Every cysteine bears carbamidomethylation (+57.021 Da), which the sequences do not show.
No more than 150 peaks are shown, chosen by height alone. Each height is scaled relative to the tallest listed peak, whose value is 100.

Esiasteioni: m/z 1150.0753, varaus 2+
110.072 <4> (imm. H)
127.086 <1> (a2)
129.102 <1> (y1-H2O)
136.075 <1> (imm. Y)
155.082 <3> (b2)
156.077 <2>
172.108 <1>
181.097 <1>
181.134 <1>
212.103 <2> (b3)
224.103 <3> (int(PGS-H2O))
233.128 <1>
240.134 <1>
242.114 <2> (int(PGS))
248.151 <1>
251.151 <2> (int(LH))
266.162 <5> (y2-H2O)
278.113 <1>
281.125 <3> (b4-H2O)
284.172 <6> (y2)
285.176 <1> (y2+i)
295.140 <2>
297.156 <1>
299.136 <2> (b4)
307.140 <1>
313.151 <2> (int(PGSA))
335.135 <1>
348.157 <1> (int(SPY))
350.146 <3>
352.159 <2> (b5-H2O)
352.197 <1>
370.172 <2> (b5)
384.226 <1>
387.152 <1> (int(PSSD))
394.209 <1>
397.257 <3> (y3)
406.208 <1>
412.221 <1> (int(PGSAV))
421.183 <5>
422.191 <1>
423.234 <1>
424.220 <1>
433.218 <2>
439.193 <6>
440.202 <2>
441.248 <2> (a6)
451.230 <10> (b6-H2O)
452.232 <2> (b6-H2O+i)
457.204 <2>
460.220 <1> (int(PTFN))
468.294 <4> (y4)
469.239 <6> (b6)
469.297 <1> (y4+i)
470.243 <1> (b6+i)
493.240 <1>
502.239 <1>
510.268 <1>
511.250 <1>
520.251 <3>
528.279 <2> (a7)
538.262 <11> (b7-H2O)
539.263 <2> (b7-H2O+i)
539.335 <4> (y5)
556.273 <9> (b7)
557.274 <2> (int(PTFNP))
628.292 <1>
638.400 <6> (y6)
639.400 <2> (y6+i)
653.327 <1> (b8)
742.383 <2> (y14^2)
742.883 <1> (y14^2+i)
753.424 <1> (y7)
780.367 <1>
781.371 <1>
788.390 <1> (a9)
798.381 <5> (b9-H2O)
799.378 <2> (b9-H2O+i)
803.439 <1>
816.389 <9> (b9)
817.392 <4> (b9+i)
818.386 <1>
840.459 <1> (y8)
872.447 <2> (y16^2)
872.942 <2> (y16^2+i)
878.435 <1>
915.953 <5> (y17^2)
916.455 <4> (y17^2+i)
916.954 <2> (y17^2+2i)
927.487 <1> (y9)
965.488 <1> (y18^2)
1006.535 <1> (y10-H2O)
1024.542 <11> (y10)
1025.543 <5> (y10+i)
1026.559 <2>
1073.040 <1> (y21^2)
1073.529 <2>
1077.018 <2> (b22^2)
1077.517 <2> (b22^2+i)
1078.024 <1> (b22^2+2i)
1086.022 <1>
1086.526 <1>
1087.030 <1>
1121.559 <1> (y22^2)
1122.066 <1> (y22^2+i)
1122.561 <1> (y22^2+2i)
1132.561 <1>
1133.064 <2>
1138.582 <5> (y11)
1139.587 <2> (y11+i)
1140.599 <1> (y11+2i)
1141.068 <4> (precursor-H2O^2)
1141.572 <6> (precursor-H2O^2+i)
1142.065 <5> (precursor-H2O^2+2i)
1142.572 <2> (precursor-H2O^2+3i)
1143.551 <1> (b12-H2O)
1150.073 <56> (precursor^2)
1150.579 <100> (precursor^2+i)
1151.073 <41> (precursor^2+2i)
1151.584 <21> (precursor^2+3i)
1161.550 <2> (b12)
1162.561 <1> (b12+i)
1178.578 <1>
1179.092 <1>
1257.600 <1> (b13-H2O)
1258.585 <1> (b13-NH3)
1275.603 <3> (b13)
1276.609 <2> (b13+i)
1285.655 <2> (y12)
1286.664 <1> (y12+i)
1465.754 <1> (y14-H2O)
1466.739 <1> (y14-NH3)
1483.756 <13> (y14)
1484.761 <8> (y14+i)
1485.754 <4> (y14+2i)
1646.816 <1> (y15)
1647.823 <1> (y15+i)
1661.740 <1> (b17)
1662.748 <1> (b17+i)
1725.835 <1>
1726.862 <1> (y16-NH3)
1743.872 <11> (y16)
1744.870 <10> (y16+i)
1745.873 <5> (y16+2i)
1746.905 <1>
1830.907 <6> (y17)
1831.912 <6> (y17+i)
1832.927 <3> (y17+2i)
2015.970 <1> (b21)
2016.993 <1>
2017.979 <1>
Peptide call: GPGSAVSPYPTFNPSSDVAALHK (high)
Modifications: none | Mass error: +3.5 ppm | Intensity explained: 89% | Protein match: Annexin A1 (ANXA1, P04083) | Position in protein: 31-53 | Organism: Homo sapiens | Order not fixed by the main ion series: P10-T11

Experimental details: The sample originates from Homo sapiens. The method of fragmentation was HCD.